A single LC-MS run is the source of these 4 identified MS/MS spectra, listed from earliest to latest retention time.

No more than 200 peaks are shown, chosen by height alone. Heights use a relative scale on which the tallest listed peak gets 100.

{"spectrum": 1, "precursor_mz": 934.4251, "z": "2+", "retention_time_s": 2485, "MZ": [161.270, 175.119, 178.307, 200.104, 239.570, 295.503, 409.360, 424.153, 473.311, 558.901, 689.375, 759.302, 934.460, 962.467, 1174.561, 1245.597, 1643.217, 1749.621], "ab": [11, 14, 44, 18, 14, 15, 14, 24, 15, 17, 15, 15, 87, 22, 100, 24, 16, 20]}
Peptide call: AQM(+15.99)FEAPDASDESGLGVK
How sure: 0.90
Error: +2.7 ppm
Annotation: 473.311 y5; 689.375 y7; 962.467 y10; 1174.561 y12; 1245.597 y13; 200.104 b2; 424.153 M(+15.99)FE internal

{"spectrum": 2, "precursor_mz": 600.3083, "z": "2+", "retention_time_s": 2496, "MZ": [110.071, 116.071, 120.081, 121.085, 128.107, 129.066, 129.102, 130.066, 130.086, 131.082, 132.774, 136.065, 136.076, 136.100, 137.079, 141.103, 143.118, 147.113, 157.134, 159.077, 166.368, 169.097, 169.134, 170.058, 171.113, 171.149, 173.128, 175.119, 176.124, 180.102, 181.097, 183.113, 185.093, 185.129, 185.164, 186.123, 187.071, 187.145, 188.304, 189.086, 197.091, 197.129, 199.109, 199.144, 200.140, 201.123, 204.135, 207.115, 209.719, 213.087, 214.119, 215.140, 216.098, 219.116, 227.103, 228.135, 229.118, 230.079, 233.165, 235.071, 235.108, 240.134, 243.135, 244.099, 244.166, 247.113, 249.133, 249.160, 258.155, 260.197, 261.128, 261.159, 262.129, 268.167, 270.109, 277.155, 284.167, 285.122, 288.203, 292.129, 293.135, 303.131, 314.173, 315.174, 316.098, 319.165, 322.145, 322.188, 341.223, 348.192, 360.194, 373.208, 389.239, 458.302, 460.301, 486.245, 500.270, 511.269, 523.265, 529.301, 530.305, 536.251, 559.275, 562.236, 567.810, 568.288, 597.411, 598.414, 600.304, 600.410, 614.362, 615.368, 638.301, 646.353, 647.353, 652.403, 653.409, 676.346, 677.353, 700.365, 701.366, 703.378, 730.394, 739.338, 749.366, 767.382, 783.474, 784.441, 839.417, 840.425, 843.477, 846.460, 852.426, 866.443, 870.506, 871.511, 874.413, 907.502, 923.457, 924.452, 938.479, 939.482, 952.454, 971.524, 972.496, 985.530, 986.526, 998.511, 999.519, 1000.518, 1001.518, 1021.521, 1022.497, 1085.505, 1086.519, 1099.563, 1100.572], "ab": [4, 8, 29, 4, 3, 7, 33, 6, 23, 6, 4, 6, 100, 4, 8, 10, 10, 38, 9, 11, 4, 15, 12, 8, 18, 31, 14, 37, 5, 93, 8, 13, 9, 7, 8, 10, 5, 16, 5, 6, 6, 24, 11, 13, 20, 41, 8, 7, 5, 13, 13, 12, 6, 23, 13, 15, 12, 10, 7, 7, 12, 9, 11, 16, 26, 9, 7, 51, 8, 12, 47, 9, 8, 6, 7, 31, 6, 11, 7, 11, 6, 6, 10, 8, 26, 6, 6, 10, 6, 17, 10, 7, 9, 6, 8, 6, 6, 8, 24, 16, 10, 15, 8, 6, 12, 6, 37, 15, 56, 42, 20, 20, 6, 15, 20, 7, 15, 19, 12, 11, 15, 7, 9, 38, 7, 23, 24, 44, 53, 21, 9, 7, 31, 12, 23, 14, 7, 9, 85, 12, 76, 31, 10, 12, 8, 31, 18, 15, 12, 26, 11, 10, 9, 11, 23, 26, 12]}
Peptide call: IM(+15.99)VYGTELEK as its M+1 isotope
How sure: 0.99
Annotation: 147.113 y1; 389.239 y3; 676.346 y6; 839.417 y7; 938.479 y8; 1085.505 y9; 261.128 b2; 360.194 b3; 523.265 b4; 923.457 b8; 129.102 y1-H2O; 130.086 y1-NH3; 500.270 y4-H2O; 1021.521 y9-CH4SO; 197.129 b2-CH4SO; 136.076 immonium Y; 137.079 immonium Y iso1; 262.129 b2 iso1; 677.353 y6 iso1; 840.425 y7 iso1; 939.482 y8 iso1

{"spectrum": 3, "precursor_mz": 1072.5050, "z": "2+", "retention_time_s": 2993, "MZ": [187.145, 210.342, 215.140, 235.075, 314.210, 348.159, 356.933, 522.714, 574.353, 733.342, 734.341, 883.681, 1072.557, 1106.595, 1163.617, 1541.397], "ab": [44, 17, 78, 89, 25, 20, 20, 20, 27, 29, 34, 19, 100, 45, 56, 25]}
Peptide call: SM(+15.99)IEAGNDFGPGTNYGSALVK
How sure: 0.90
Error: +2.9 ppm | Peptide ends: one end was not made by the enzyme
Annotation: 574.353 y6; 1106.595 y11; 1163.617 y12; 235.075 b2; 348.159 b3

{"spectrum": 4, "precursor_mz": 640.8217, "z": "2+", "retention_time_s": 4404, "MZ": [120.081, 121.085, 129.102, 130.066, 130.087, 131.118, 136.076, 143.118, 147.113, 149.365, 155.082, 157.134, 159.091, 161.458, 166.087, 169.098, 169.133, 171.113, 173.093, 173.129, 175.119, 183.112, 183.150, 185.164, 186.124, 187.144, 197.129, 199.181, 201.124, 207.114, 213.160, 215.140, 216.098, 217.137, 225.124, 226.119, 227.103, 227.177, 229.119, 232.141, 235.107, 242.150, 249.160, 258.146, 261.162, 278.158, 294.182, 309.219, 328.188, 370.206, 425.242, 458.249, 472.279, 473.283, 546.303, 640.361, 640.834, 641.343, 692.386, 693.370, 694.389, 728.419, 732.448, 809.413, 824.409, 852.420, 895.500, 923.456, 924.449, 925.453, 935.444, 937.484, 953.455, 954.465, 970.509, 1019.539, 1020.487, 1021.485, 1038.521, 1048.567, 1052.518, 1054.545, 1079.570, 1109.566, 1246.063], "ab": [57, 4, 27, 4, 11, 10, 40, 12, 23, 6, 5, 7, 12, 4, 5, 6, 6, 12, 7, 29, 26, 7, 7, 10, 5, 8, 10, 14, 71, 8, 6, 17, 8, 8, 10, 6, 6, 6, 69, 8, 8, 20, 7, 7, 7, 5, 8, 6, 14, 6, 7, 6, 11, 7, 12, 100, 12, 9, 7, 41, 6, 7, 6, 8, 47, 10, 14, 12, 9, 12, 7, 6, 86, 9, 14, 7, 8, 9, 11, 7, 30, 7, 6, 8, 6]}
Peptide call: DLVEMFNSLGR
How sure: 0.99
Error: +4.5 ppm
Annotation: 175.119 y1; 232.141 y2; 546.303 y5; 693.370 y6; 824.409 y7; 953.455 y8; 1052.518 y9; 229.119 b2; 328.188 b3; 935.444 y8-H2O; 201.124 a2; 143.118 LG-CO internal; 171.113 LG internal; 185.164 LV-CO internal; 213.160 LV internal; 258.146 SLG internal; 120.081 immonium F; 121.085 immonium F iso1; 954.465 y8 iso1

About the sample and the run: For digestion, trypsin was used. Recorded on Orbitrap Fusion Lumos.